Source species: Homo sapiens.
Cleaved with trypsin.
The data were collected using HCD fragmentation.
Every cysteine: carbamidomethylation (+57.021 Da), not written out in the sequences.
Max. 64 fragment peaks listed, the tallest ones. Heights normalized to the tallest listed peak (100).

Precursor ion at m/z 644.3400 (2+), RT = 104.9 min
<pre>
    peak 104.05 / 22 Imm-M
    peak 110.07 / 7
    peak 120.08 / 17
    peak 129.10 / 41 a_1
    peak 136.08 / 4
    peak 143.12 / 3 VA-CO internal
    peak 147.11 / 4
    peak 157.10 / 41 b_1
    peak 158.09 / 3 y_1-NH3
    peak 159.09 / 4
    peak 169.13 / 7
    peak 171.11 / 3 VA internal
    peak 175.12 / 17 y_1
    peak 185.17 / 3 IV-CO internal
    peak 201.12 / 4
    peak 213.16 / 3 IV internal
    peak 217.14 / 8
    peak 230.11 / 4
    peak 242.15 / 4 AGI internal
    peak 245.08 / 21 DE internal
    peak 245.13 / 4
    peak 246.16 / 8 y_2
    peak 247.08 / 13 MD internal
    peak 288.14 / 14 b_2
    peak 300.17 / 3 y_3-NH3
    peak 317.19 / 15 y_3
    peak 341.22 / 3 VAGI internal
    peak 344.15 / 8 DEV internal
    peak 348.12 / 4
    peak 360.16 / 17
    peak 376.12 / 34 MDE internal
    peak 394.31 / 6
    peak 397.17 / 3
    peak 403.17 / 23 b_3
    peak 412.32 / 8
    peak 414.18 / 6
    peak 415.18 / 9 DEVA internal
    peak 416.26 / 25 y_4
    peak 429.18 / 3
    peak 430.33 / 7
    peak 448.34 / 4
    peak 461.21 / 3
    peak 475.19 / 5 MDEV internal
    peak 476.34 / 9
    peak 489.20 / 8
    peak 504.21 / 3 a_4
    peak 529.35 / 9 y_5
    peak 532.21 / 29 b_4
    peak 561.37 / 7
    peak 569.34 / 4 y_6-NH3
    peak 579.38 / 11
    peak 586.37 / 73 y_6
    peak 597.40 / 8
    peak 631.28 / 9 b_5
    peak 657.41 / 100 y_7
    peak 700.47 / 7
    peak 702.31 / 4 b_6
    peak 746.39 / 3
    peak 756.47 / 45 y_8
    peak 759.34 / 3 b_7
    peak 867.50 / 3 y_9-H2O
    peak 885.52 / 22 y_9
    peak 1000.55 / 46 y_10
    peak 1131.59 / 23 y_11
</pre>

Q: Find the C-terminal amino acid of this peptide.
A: Arginine, i.e. R.

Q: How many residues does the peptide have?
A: A total of 12 residues.

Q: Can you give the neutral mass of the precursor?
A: The expression (m/z − 1.00728) × 2 evaluates to 1286.665 Da.

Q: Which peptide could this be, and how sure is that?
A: [Carbamyl]-LMDEVAGIVAAR (prob. 99%)

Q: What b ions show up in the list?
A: b1, b2, b3, b4, b5, b6 and b7.

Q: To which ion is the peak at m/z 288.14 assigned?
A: Ion b_2 is the peak at m/z 288.14: the first 2 residues (LM), charge 1+.